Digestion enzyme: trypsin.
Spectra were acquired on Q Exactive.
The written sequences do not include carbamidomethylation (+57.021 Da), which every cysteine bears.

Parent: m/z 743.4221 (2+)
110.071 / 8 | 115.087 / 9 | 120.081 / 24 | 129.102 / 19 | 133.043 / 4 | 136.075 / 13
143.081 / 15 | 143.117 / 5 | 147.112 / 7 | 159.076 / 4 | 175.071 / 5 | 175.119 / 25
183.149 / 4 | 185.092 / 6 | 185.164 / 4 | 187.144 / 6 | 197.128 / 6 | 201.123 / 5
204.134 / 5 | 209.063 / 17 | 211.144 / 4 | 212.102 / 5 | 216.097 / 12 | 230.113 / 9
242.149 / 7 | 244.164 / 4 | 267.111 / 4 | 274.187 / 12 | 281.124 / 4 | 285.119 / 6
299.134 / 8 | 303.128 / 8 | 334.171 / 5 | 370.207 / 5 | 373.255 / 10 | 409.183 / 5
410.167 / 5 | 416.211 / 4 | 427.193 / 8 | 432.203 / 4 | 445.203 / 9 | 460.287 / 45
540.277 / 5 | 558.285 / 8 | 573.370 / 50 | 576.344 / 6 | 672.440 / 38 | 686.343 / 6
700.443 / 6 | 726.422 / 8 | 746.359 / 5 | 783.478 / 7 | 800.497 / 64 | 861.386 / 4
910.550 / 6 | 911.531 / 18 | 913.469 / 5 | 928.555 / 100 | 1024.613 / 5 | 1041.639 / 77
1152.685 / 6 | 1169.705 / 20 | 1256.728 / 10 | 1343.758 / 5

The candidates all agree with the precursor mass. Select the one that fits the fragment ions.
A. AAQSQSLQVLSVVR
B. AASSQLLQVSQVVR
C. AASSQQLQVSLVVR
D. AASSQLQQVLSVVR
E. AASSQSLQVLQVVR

AASSQLQQVLSVVR, candidate D. Matching the b and y ions to the spectrum gives 11 for A, 12 for B, 15 for C, 18 for D and 10 for E.

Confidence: 99%
Explained peaks: 928.555 y8+ | 1041.639 y9+ | 800.497 y7+ | 573.370 y5+ | 460.287 y4+ | 672.440 y6+ | 175.119 y1+ | 1169.705 y10+ | 911.531 y8-NH3+ | 143.081 b2+ | 274.187 y2+ | 216.097 internal SQ | 373.255 y3+ | 1256.728 y11+ | 115.087 a2+ | 230.113 b3+ | 445.203 b5+ | 299.134 b4-H2O+ | 427.193 b5-H2O+ | 558.285 b6+ | 303.128 internal SSQ | 242.149 internal QL | 783.478 y7-NH3+ | 285.119 internal SSQ-H2O | 910.550 y8-H2O+ | 576.344 y10-H2O++ | 686.343 b7+ | 1343.758 y12+ | 370.207 internal QLQ | 540.277 b6-H2O+ | 175.071 internal SS | 201.123 internal LS | 212.102 b3-H2O+ | 1024.613 y9-NH3+ | 913.469 b9+ | 416.211 internal SSQL | 159.076 internal AS